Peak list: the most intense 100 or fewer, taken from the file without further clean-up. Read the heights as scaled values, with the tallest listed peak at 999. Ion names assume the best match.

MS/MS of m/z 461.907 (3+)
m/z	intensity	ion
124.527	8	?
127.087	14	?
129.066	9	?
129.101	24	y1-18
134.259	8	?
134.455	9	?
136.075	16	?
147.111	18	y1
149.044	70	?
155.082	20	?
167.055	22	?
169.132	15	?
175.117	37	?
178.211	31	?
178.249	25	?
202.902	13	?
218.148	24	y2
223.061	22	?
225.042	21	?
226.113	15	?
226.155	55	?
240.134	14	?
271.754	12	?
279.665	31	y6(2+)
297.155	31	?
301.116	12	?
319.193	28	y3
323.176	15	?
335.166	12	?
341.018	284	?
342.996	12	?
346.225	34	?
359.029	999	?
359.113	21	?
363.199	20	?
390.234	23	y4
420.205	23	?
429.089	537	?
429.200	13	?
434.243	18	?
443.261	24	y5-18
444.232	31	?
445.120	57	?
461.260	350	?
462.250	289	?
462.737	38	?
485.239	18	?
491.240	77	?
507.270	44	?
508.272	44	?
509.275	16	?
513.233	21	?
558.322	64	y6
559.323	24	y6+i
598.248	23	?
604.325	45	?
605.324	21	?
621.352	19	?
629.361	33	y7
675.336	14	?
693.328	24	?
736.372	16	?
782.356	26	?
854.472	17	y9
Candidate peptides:
* GGGLNMPQAPAATAK (confidence 0.90)
PTMs: none
Elemental formula: C58H98N18O19S
Monoisotopic mass: 1382.6976 Da
Intensity explained: 8%
Cleavages seen: 7 of 14
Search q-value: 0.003

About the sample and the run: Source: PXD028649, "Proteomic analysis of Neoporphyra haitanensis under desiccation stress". The sample was obtained from Pyropia haitanensis. The study asks how the intertidal red alga Neoporphyra haitanensis responds at the protein level to desiccation and rehydration cycling. Thalli were air-dried to set relative water contents and then rehydrated. These runs compare fully hydrated thalli with thalli dried to 5% relative water content, using label-free proteomics. Recorded for this sample: material: thalli; treatment: desiccation to 5% relative water content. Proteolytic enzyme: trypsin. Peptides were fragmented with HCD and the spectra were recorded on Orbitrap Fusion Lumos.